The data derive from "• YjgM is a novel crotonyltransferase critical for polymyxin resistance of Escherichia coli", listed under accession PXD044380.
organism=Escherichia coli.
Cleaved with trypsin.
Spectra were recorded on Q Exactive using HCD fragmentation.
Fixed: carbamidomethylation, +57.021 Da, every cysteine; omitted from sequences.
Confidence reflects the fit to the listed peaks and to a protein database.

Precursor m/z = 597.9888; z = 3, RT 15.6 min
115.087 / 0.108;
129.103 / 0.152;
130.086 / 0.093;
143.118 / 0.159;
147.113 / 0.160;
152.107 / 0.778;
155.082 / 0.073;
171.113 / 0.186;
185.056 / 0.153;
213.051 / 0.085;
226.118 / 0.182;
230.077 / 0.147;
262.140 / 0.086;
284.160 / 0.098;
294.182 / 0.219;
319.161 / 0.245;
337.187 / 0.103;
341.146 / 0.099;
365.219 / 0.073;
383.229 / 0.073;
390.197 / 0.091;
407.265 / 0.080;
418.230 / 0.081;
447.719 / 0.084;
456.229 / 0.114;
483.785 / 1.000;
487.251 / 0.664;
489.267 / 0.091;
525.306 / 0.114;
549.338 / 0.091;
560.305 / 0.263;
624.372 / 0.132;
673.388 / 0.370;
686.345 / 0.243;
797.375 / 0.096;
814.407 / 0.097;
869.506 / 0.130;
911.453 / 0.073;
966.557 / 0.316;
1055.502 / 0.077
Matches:
1. VAASK[Crotonyl]VLSGPQAQPAGDK (0.99)
Modifications: crotonylation on K5; Matched intensity: 44%; Bond coverage: 12 of 17; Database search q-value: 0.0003; Organism: Escherichia coli; Order taken from the database: V1-A2, A3-K5, S8-G9, A12-Q13
Fragment ions:
115.087 / 0.108 <unknown>;
129.103 / 0.152 <y1-H2O>;
130.086 / 0.093 <y1-NH3>;
143.118 / 0.159 <a2>;
147.113 / 0.160 <y1>;
152.107 / 0.778 <unknown>;
155.082 / 0.073 <unknown>;
171.113 / 0.186 <b2>;
185.056 / 0.153 <unknown>;
213.051 / 0.085 <unknown>;
226.118 / 0.182 <internal PAG>;
230.077 / 0.147 <unknown>;
262.140 / 0.086 <y2>;
284.160 / 0.098 <unknown>;
294.182 / 0.219 <unknown>;
319.161 / 0.245 <y3>;
337.187 / 0.103 <unknown>;
341.146 / 0.099 <internal PAGD>;
365.219 / 0.073 <internal SK[Crotonyl]V-H2O>;
383.229 / 0.073 <internal SK[Crotonyl]V>;
390.197 / 0.091 <y4>;
407.265 / 0.080 <unknown>;
418.230 / 0.081 <unknown>;
447.719 / 0.084 <y9-NH3(2+)>;
456.229 / 0.114 <y9(2+)>;
483.785 / 1.000 <unknown>;
487.251 / 0.664 <y5>;
489.267 / 0.091 <unknown>;
525.306 / 0.114 <b5>;
549.338 / 0.091 <unknown>;
560.305 / 0.263 <unknown>;
624.372 / 0.132 <b6>;
673.388 / 0.370 <unknown>;
686.345 / 0.243 <y7>;
797.375 / 0.096 <y8-NH3>;
814.407 / 0.097 <y8>;
869.506 / 0.130 <unknown>;
911.453 / 0.073 <y9>;
966.557 / 0.316 <unknown>;
1055.502 / 0.077 <y11>